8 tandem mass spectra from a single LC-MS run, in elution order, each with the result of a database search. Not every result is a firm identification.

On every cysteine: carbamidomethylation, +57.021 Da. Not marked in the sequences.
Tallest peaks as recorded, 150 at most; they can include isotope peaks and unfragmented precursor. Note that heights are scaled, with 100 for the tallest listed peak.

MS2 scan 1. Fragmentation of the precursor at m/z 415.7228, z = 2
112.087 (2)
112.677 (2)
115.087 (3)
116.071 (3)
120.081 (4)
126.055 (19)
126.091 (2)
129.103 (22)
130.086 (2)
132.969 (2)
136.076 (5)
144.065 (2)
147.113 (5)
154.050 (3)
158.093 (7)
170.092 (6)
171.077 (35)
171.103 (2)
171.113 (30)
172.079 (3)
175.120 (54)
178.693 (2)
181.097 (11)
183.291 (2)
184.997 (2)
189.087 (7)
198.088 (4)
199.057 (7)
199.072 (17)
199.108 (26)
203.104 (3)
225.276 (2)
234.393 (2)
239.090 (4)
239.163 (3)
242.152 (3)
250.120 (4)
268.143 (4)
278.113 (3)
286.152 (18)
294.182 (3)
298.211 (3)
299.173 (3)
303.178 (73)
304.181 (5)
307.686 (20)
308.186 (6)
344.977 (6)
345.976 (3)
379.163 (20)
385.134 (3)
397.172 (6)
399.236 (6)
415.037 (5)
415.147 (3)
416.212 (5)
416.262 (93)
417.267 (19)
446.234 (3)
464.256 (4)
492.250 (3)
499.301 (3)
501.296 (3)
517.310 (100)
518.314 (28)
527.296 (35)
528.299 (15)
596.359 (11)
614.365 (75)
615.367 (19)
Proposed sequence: Q[Deamidated]SPTLQR
Probability correct: 98%
Competing matches: none
Peaks accounted for: 112.087 imm. R-NH3, 158.093 y1-NH3+, 171.113 internal PT-CO, 175.120 y1+, 181.097 internal PT-H2O, 189.087 a2+, 199.072 b2-H2O+, 199.108 internal PT, 242.152 internal LQ, 286.152 y2-NH3+, 299.173 y5-NH3++, 303.178 y2+, 304.181 y2+ M+1, 307.686 y5++, 308.186 y5++ M+1, 397.172 b4-H2O+, 399.236 y3-NH3+, 499.301 y4-H2O+, 517.310 y4+, 518.314 y4+ M+1, 596.359 y5-H2O+, 614.365 y5+, 615.367 y5+ M+1

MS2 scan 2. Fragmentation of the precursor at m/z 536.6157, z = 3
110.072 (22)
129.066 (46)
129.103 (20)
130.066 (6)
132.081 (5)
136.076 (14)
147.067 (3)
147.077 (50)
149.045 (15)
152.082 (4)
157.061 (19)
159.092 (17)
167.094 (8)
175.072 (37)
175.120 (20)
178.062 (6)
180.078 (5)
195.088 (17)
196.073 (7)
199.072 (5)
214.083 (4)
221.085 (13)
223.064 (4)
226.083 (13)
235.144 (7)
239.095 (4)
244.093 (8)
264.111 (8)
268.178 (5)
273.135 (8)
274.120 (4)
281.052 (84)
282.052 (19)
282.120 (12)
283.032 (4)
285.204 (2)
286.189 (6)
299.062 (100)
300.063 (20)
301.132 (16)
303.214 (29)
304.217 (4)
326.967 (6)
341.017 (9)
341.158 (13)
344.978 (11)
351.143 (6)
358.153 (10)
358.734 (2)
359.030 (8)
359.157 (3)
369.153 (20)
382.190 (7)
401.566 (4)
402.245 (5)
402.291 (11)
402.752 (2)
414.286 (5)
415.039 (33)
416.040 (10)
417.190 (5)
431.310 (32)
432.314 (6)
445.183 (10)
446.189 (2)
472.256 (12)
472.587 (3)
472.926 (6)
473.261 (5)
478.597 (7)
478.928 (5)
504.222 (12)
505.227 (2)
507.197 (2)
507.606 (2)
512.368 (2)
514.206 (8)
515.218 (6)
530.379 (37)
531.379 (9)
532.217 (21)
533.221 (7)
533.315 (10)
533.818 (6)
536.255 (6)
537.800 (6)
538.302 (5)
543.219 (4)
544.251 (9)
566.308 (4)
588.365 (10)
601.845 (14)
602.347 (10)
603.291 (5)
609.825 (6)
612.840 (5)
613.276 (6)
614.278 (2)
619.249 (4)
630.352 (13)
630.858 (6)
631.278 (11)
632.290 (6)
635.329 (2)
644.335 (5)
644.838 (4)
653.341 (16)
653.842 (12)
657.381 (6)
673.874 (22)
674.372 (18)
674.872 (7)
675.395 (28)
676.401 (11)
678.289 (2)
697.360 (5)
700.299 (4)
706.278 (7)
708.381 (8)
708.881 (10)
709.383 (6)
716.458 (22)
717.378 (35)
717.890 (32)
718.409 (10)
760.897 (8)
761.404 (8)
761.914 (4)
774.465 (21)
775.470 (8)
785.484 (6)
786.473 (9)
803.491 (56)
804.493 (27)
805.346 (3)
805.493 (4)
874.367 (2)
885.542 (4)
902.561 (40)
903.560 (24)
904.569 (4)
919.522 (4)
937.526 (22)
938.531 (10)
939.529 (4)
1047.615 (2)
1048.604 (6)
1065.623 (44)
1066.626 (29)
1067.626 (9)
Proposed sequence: SSSSGHYVSWVKRK
Probability correct: 99%
Competing matches: none
Peaks accounted for: 110.072 imm. H, 129.103 y1-H2O+, 136.076 imm. Y, 147.077 a2+, 157.061 b2-H2O+, 159.092 imm. W, 175.072 b2+, 244.093 b3-H2O+, 264.111 internal SGH-H2O, 282.120 internal SGH, 285.204 y2-H2O+, 286.189 y2-NH3+, 303.214 y2+, 304.217 y2+ M+1, 358.153 internal GHY, 358.734 y5++, 359.157 internal GHY M+1, 369.153 internal SSGH, 402.245 y6++, 414.286 y3-NH3+, 431.310 y3+, 432.314 y3+ M+1, 445.183 internal SGHY, 446.189 internal SGHY M+1, 472.256 internal VSWV, 473.261 internal VSWV M+1, 478.597 y12+++, 478.928 y12+++ M+1, 507.606 y13+++, 512.368 y4-H2O+, 515.218 a6+, 530.379 y4+, 531.379 y4+ M+1, 533.315 y8++, 533.818 y8++ M+1, 536.255 internal YVSW, 543.219 b6+, 601.845 y9++, 602.347 y9++ M+1, 630.352 y10++, 630.858 y10++ M+1, 673.874 y11++, 674.372 y11++ M+1, 674.872 y11++ M+2, 678.289 a7+, 706.278 b7+, 708.381 y12-H2O++, 708.881 y12-NH3++, 709.383 y12-NH3++ M+1, 716.458 y5+, 760.897 y13++, 761.404 y13++ M+1, 785.484 y6-H2O+, 803.491 y6+, 804.493 y6+ M+1, 805.346 b8+, 805.493 y6+ M+2, 874.367 b9-H2O+, 902.561 y7+, 903.560 y7+ M+1, 904.569 y7+ M+2, 1047.615 y8-H2O+, 1048.604 y8-NH3+, 1065.623 y8+, 1066.626 y8+ M+1, 1067.626 y8+ M+2

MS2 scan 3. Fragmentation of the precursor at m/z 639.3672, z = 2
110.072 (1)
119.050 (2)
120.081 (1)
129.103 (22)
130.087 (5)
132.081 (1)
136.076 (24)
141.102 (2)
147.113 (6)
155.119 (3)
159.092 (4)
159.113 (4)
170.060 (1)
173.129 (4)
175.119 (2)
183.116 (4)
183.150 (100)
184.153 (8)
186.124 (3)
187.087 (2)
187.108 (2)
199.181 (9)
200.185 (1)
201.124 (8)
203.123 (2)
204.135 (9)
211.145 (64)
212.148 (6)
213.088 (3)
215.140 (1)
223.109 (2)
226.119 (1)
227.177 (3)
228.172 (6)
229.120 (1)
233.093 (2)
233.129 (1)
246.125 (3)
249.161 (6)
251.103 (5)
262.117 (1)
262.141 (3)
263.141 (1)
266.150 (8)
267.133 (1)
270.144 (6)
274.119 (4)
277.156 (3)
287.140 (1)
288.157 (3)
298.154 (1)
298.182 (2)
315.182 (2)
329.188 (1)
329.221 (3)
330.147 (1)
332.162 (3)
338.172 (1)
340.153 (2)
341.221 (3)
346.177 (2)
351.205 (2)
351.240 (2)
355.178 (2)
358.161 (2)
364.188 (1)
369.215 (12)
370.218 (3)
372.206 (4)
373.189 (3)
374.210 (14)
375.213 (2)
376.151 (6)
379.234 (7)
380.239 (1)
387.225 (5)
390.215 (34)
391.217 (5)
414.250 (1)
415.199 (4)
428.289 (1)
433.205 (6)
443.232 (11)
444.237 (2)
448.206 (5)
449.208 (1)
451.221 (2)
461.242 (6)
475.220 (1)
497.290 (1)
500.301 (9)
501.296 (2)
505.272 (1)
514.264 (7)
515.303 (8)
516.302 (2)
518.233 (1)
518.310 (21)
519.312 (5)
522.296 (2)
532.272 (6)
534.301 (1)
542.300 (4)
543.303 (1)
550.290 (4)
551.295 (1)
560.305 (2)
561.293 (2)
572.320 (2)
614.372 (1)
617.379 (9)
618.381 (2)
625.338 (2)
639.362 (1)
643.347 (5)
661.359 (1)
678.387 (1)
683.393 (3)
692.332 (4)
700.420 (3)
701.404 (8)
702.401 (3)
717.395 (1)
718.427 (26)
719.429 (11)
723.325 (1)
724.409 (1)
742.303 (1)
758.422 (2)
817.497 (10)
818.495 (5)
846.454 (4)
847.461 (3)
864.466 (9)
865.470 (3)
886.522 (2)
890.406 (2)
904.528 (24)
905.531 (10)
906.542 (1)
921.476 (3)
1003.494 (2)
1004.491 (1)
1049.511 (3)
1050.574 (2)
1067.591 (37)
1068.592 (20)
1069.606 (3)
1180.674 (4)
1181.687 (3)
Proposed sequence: PLYSVTVKWGK
Probability correct: 99%
Competing matches: none
Peaks accounted for: 129.103 y1-H2O+, 130.087 y1-NH3+, 136.076 imm. Y, 147.113 y1+, 159.092 imm. W, 173.129 internal VT-CO, 183.150 a2+, 184.153 a2+ M+1, 186.124 y2-H2O+, 187.108 y2-NH3+, 201.124 internal VT, 204.135 y2+, 211.145 b2+, 212.148 b2+ M+1, 223.109 internal YS-CO, 228.172 internal VK, 233.093 internal YS-H2O, 249.161 internal LY-CO, 251.103 internal YS, 270.144 internal SVT-H2O, 277.156 internal LY, 288.157 internal SVT, 315.182 internal KW, 329.221 internal TVK, 346.177 internal LYS-H2O, 351.205 y6-NH3++, 364.188 internal LYS, 372.206 y3-H2O+, 373.189 y3-NH3+, 374.210 b3+, 375.213 b3+ M+1, 387.225 internal SVTV, 390.215 y3+, 391.217 y3+ M+1, 414.250 internal VKW, 428.289 internal VTVK, 443.232 b4-H2O+, 444.237 b4-H2O+ M+1, 451.221 internal YSVT, 461.242 b4+, 500.301 y4-H2O+, 515.303 internal TVKW, 516.302 internal TVKW M+1, 518.310 y4+, 519.312 y4+ M+1, 534.301 y9++, 542.300 b5-H2O+, 543.303 b5-H2O+ M+1, 560.305 b5+, 617.379 y5+, 618.381 y5+ M+1, 643.347 b6-H2O+, 661.359 b6+, 700.420 y6-H2O+, 701.404 y6-NH3+, 702.401 y6-NH3+ M+1, 718.427 y6+, 719.429 y6+ M+1, 817.497 y7+, 818.495 y7+ M+1, 886.522 y8-H2O+, 904.528 y8+, 905.531 y8+ M+1, 906.542 y8+ M+2, 1050.574 y9-NH3+, 1067.591 y9+, 1068.592 y9+ M+1, 1180.674 y10+, 1181.687 y10+ M+1

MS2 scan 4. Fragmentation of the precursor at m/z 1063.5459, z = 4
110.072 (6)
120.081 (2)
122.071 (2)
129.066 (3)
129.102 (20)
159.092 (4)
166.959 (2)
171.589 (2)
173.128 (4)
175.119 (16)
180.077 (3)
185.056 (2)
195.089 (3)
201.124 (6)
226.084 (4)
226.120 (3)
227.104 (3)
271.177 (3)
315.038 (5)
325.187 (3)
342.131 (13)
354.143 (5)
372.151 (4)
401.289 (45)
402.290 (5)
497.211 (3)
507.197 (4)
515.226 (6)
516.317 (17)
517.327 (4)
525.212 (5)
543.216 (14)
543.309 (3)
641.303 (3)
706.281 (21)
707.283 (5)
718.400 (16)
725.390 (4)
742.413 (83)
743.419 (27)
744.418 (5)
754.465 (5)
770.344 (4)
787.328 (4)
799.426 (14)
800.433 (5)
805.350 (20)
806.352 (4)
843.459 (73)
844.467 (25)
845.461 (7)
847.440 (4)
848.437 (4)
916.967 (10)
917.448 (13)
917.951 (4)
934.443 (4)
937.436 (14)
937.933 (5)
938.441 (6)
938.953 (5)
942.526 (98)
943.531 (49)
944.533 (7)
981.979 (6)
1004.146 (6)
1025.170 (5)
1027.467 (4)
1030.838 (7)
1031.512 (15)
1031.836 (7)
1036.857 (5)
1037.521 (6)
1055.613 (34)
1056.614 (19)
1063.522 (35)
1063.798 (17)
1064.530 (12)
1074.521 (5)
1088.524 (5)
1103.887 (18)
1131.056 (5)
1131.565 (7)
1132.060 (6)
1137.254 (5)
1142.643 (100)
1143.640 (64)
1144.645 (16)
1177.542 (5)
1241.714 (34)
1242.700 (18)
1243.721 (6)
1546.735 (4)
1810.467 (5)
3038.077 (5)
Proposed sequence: SSSSGHYVSWVKRKQDEWIKFDDDKVSIVTPEDILR selected as M+1
Probability correct: 90%
Competing matches: none
Peaks accounted for: 110.072 imm. H, 120.081 imm. F, 159.092 imm. W, 173.128 internal SI-CO, 175.119 y1+, 195.089 internal GH, 201.124 internal SI, 227.104 internal PE, 271.177 y2-NH3+, 342.131 internal PED, 401.289 y3+, 402.290 y3+ M+1, 515.226 a6+, 516.317 y4+, 525.212 b6-H2O+, 543.216 b6+, 706.281 b7+, 707.283 b7+ M+1, 725.390 y6-NH3+, 742.413 y6+, 743.419 y6+ M+1, 744.418 y6+ M+2, 805.350 b8+, 806.352 b8+ M+1, 843.459 y7+, 844.467 y7+ M+1, 916.967 b16++, 942.526 y8+, 943.531 y8+ M+1, 944.533 y8+ M+2, 1036.857 b26+++, 1055.613 y9+, 1056.614 y9+ M+1, 1074.521 b18++, 1131.056 b19++, 1131.565 b19++ M+1, 1132.060 b19++ M+2, 1142.643 y10+, 1143.640 y10+ M+1, 1144.645 y10+ M+2, 1177.542 b11+, 1241.714 y11+

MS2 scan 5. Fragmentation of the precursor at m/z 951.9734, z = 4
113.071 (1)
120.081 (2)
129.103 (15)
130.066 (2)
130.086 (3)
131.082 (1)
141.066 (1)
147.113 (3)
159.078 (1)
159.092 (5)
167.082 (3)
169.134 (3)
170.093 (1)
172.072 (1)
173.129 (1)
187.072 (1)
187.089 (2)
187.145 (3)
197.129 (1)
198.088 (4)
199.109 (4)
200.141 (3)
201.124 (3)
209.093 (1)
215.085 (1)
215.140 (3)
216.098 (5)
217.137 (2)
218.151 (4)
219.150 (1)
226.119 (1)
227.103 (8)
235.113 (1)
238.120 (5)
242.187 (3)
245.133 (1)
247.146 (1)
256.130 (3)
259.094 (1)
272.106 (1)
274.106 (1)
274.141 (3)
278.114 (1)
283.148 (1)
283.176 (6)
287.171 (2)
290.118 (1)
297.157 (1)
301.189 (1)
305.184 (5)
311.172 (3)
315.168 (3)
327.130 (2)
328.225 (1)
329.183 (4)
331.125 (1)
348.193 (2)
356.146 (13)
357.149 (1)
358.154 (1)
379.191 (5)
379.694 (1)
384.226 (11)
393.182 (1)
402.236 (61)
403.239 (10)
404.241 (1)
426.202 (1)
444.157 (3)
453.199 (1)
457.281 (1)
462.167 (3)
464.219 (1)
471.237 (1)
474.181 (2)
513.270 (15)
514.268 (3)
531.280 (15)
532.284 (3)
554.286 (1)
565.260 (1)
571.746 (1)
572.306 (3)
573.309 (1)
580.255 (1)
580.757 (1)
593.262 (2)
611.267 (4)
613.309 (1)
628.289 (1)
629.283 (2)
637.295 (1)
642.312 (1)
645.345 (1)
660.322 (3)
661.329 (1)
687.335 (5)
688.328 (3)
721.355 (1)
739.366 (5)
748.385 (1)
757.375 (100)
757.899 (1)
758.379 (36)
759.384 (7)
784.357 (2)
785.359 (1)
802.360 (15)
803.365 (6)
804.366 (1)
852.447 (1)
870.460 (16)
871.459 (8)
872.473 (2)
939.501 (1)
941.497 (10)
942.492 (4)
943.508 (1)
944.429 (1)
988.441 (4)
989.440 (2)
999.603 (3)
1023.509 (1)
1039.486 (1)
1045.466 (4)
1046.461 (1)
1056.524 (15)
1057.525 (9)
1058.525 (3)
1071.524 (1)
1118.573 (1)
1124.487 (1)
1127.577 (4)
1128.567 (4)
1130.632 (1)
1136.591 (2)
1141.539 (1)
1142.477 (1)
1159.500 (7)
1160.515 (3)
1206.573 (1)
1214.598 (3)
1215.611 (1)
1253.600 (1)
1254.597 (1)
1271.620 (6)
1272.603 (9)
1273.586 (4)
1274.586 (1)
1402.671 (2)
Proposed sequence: GGTLKDDDWGNIKIKN[Deamidated]GMTLLMMGSADALPEEPSAK
Probability correct: 60%
Competing matches: GGTLKDDDWGNIKIKNGMTLLMMGSADALPEEPSAK selected as M+1, probability 40%
The extra dalton could be deamidation or an isotope peak.
Peaks accounted for under the best match: 129.103 y1-H2O+, 130.086 y1-NH3+, 131.082 internal GT-CO, 141.066 internal GT-H2O, 147.113 y1+, 159.078 internal GT, 159.092 imm. W, 172.072 internal GN, 187.072 internal AD, 187.145 internal TL-CO, 197.129 internal TL-H2O, 198.088 b3-H2O+, 199.109 internal PE-CO, 200.141 y2-H2O+, 201.124 y2-NH3+, 209.093 internal PE-H2O, 215.140 internal TL, 216.098 b3+, 217.137 internal LM-CO, 218.151 y2+, 227.103 internal PE, 238.120 internal PSA-H2O, 242.187 internal LK, 245.133 internal LM, 256.130 internal PSA, 259.094 internal EE, 272.106 internal GMT-H2O, 274.106 internal SAD, 287.171 y3-H2O+, 290.118 internal GMT, 301.189 a4+, 305.184 y3+, 311.172 b4-H2O+, 328.225 internal TLL, 329.183 b4+, 331.125 internal GSAD, 356.146 internal PEE, 357.149 internal PEE M+1, 358.154 internal WGN, 379.191 y7++, 379.694 y7++ M+1, 384.226 y4-H2O+, 402.236 y4+, 403.239 y4+ M+1, 404.241 y4+ M+2, 453.199 internal PEEP, 457.281 b5+, 471.237 internal WGNI, 513.270 y5-H2O+, 531.280 y5+, 532.284 y5+ M+1, 571.746 b11-NH3++, 572.306 b6+, 573.309 b6+ M+1, 580.255 b11++, 580.757 b11++ M+1, 611.267 internal PEEPSA, 628.289 b12-NH3++, 642.312 y6-H2O+, 660.322 y6+, 661.329 y6+ M+1, 687.335 b7+, 739.366 y7-H2O+, 748.385 b14-H2O++, 757.375 y7+, 758.379 y7+ M+1, 759.384 y7+ M+2, 784.357 b8-H2O+, 785.359 b8-H2O+ M+1, 802.360 b8+, 803.365 b8+ M+1, 804.366 b8+ M+2, 852.447 y8-H2O+, 870.460 y8+, 871.459 y8+ M+1, 941.497 y9+, 942.492 y9+ M+1, 988.441 b9+, 989.440 b9+ M+1, 1023.509 b19++, 1045.466 b10+, 1046.461 b10+ M+1, 1056.524 y10+, 1057.525 y10+ M+1, 1058.525 y10+ M+2, 1136.591 b21++, 1142.477 b11-NH3+, 1159.500 b11+, 1214.598 y12+, 1215.611 y12+ M+1, 1253.600 y13-H2O+, 1254.597 y13-H2O+ M+1, 1271.620 y13+

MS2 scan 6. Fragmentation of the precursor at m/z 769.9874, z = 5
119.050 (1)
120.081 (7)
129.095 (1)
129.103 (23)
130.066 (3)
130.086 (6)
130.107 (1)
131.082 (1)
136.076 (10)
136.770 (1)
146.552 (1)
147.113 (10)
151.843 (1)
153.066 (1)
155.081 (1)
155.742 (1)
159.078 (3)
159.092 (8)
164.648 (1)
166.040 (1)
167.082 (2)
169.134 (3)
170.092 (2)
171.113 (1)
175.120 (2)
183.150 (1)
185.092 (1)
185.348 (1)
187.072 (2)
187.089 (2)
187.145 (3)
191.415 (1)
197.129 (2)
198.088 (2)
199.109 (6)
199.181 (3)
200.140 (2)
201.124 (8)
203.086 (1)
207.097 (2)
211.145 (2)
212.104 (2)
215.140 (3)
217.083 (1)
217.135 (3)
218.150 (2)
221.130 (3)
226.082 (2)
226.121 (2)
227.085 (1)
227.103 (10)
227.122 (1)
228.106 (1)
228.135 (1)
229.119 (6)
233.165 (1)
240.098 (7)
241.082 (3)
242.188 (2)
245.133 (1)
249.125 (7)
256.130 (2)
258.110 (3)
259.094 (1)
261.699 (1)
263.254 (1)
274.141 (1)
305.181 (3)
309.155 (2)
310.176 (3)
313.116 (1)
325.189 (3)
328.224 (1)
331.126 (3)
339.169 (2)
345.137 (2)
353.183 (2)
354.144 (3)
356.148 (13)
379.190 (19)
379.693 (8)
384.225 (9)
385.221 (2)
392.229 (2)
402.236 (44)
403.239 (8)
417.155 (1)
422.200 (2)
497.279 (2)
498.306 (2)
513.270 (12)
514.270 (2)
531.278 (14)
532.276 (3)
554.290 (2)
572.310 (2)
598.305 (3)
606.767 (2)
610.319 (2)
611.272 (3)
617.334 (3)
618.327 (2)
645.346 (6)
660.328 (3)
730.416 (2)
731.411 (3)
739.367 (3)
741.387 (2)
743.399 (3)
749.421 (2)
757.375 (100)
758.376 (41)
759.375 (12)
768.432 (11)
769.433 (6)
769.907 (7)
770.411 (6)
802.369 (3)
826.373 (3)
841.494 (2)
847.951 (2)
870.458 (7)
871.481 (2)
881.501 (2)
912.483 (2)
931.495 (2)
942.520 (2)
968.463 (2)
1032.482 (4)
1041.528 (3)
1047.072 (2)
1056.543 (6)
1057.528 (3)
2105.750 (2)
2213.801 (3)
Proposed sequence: [Acetyl]-GGTLKDDDWGNIKIKNGMTLLMMGSADALPEEPSAK
Probability correct: 90%
Competing matches: none
Peaks accounted for: 129.103 y1-H2O+, 130.086 y1-NH3+, 130.107 y1-H2O+ M+1, 131.082 internal GT-CO, 147.113 y1+, 159.078 internal GT, 159.092 imm. W, 167.082 internal PS-H2O, 183.150 internal LP-CO, 185.092 internal PS, 187.072 internal AD, 187.145 internal TL-CO, 197.129 internal TL-H2O, 199.109 internal PE-CO, 200.140 y2-H2O+, 201.124 y2-NH3+, 211.145 internal LP, 215.140 internal TL, 217.135 internal LM-CO, 218.150 y2+, 227.103 internal PE, 228.106 internal PE M+1, 228.135 internal NI, 240.098 b3-H2O+, 241.082 internal EE-H2O, 242.188 internal LK, 245.133 internal LM, 256.130 internal PSA, 258.110 b3+, 259.094 internal EE, 305.181 y3+, 328.224 internal TLL, 331.126 internal GSAD, 353.183 b4-H2O+, 356.148 internal PEE, 379.190 y7++, 379.693 y7++ M+1, 384.225 y4-H2O+, 402.236 y4+, 403.239 y4+ M+1, 513.270 y5-H2O+, 514.270 y5-H2O+ M+1, 531.278 y5+, 611.272 internal PEEPSA, 660.328 y6+, 739.367 y7-H2O+, 757.375 y7+, 758.376 y7+ M+1, 759.375 y7+ M+2, 870.458 y8+

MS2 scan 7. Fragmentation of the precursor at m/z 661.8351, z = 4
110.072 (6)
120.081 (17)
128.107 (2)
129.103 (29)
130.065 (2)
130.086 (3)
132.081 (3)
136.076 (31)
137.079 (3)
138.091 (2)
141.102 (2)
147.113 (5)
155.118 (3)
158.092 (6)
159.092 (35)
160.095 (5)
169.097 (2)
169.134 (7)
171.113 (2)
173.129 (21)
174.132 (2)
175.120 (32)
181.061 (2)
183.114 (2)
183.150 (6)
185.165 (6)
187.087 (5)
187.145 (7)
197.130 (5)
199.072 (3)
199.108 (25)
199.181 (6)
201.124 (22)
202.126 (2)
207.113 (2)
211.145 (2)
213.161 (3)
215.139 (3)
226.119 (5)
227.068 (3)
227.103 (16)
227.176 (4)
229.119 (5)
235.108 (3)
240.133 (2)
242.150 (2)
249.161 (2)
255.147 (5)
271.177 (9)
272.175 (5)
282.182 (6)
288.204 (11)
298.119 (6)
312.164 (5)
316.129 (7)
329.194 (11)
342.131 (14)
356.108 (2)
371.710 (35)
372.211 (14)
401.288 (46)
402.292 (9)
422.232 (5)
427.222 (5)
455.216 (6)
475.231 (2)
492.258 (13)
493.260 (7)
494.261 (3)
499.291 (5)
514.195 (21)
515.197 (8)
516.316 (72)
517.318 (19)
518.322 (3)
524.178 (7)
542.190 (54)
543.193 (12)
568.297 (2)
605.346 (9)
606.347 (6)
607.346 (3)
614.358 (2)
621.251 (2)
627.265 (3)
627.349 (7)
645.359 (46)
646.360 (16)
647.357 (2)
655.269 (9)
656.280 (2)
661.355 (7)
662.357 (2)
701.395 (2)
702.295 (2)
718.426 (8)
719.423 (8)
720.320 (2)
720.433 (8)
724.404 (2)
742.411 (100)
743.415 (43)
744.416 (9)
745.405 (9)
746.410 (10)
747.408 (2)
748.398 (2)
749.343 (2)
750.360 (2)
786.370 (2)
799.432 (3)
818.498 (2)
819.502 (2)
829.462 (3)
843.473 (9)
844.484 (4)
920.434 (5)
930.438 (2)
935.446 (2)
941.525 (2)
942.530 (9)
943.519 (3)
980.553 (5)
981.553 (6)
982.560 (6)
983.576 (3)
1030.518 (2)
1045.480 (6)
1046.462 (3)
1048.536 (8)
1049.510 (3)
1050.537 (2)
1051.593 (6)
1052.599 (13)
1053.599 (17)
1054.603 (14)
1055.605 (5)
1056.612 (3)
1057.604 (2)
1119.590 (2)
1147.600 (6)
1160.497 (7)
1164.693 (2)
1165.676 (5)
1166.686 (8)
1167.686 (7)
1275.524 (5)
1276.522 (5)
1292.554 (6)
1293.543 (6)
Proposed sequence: [Gln->pyro-Glu]-QDEWIKFDDDKVSIVTPEDILR
Probability correct: 99%
Competing matches: none
Peaks accounted for: 120.081 imm. F, 158.092 y1-NH3+, 159.092 imm. W, 160.095 imm. W M+1, 171.113 internal TP-CO, 173.129 internal SI-CO, 174.132 internal SI-CO M+1, 175.120 y1+, 183.114 internal SI-H2O, 185.165 internal IV-CO, 199.072 a2+, 199.108 internal TP, 199.181 internal IL-CO, 201.124 internal SI, 202.126 internal SI M+1, 213.161 internal IV, 227.068 b2+, 227.103 internal PE, 227.176 internal IL, 229.119 internal DI, 271.177 y2-NH3+, 288.204 y2+, 298.119 internal EW-H2O, 316.129 internal EW, 342.131 internal PED, 356.108 b3+, 371.710 y6++, 372.211 y6++ M+1, 401.288 y3+, 402.292 y3+ M+1, 422.232 y7++, 427.222 internal VTPE, 455.216 internal PEDI, 499.291 y4-NH3+, 514.195 a4+, 515.197 a4+ M+1, 516.316 y4+, 517.318 y4+ M+1, 518.322 y4+ M+2, 524.178 b4-H2O+, 542.190 b4+, 543.193 b4+ M+1, 568.297 internal PEDIL, 627.349 y5-H2O+, 645.359 y5+, 646.360 y5+ M+1, 647.357 y5+ M+2, 655.269 b5+, 724.404 y6-H2O+, 742.411 y6+, 743.415 y6+ M+1, 744.416 y6+ M+2, 786.370 b20+++, 930.438 b7+, 942.530 y8+, 1045.480 b8+, 1160.497 b9+, 1275.524 b10+, 1276.522 b10+ M+1

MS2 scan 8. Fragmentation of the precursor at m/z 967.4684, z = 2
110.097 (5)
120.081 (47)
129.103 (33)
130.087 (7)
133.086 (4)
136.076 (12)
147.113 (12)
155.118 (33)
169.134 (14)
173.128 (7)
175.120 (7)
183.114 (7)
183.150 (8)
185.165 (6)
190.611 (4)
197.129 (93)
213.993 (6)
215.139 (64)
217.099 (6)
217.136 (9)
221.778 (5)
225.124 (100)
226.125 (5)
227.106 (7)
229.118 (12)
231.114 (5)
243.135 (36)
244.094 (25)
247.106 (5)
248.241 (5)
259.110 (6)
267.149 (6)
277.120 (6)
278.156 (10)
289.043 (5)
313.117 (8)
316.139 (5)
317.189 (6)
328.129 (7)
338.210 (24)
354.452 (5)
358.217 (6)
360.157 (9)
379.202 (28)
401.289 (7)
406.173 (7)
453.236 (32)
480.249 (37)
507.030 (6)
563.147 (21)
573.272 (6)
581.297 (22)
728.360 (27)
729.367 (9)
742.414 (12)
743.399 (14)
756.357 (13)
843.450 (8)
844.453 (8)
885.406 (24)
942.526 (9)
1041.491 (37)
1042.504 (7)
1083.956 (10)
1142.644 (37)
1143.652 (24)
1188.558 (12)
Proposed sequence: [Acetyl]-SLIDQFFGVEFETTMK
Probability correct: 99%
Competing matches: none
Peaks accounted for: 120.081 imm. F, 129.103 y1-H2O+, 130.087 y1-NH3+, 147.113 y1+, 215.139 a2+, 225.124 b2-H2O+, 226.125 b2-H2O+ M+1, 229.118 internal ID, 243.135 b2+, 244.094 internal DQ, 259.110 internal EF-H2O, 277.120 internal EF, 278.156 y2+, 338.210 b3-H2O+, 379.202 y3+, 453.236 b4-H2O+, 480.249 y4+, 581.297 b5-H2O+, 728.360 b6-H2O+, 729.367 b6-H2O+ M+1, 756.357 y6+, 885.406 y7+, 1041.491 y9+, 1188.558 y10+

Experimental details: Sample from Homo sapiens. Enzyme: trypsin. Fragmentation method: HCD.